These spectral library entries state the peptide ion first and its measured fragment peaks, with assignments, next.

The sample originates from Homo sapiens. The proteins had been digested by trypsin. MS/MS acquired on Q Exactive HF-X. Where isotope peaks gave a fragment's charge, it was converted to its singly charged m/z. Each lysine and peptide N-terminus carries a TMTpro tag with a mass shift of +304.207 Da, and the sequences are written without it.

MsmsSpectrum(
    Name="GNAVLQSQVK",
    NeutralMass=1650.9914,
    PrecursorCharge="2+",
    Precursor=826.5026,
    peaks=[(230.170, 44), (232.177, 12), (233.180, 19), (305.214, 35, "tag ion"), (362.236, 15, "b1"), (388.288, 11), (451.320, 91, "y1"), (476.280, 30, "b2"), (487.357, 11), (515.352, 19), (519.322, 23, "a3"), (547.317, 73, "b3"), (550.389, 32, "y2"), (572.375, 14), (618.391, 26, "a4"), (646.385, 99, "b4"), (678.448, 15, "y3"), (740.450, 11), (759.470, 67, "b5"), (765.480, 52, "y4"), (784.454, 19), (868.508, 17), (876.513, 15, "y5-NH3"), (887.528, 47, "b6"), (893.539, 27, "y5"), (974.560, 19, "b7"), (991.587, 9), (1006.623, 37, "y6"), (1080.587, 9), (1084.606, 16, "b8-H2O"), (1102.619, 28, "b8"), (1105.692, 10, "y7"), (1137.609, 9), (1201.687, 22, "b9"), (1473.843, 21), (1478.858, 17), (1490.866, 83), (1494.878, 82), (1634.979, 10), (1652.005, 100, "precursor")]
)
Confidence in the match: almost certain

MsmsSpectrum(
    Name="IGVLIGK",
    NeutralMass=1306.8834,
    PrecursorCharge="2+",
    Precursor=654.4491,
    peaks=[(110.072, 87), (116.071, 8), (120.081, 44), (136.076, 21), (158.093, 10), (175.119, 52), (183.150, 25), (211.144, 16), (230.171, 47), (232.177, 10), (233.180, 23), (270.181, 15, "int(GVL)"), (305.214, 65, "tag ion"), (323.225, 40), (362.236, 32), (388.288, 13), (390.304, 45, "a1"), (418.299, 81, "b1"), (433.310, 23, "y1-H2O"), (451.321, 48, "y1"), (461.305, 80), (475.321, 58, "b2"), (508.343, 100, "y2"), (546.395, 30, "a3"), (560.374, 55), (561.300, 21), (574.390, 86, "b3"), (598.365, 30), (621.427, 50, "y3"), (659.478, 9, "a4"), (676.380, 16), (687.474, 93, "b4"), (734.512, 33, "y4"), (800.559, 42, "b5"), (890.602, 42, "y6"), (1003.683, 10), (1146.756, 76), (1151.694, 10), (1151.772, 95), (1307.893, 74, "precursor")]
)
Confidence in the match: almost certain